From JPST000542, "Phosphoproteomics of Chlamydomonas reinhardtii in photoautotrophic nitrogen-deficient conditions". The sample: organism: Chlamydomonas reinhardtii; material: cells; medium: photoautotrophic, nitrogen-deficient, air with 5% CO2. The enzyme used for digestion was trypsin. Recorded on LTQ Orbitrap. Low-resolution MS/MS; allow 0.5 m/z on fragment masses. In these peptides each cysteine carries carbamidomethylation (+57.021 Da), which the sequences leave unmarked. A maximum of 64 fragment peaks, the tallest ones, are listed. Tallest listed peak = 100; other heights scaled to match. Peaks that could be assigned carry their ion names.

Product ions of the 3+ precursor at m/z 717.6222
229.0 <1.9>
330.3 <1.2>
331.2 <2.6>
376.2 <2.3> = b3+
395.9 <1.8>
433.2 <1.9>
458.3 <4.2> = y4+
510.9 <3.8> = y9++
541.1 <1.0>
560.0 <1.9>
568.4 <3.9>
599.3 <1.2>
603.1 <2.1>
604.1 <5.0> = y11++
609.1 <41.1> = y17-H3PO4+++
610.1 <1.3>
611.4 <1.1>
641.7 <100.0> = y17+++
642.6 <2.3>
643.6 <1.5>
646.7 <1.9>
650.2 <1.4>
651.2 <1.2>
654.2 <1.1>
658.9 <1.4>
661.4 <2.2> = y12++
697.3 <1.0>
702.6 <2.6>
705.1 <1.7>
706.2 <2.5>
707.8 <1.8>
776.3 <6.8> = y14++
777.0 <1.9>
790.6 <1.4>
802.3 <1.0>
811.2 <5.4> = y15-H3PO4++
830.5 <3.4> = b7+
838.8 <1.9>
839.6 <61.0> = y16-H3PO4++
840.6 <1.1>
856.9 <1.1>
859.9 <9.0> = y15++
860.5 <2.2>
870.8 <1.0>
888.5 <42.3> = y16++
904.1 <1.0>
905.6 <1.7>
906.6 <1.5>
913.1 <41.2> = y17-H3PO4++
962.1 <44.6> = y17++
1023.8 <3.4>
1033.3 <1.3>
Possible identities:
- DLFGS[Phospho]DDDADDDFGKPSVR [near certain]
Monoisotopic mass: 2149.8477 Da
Precursor mass error: -1.4 ppm
Matched intensity: 86%
Bond coverage: 8 of 18
Residues whose order the peaks leave open: D1-L2, A9-D10, D11-K15, P16-R19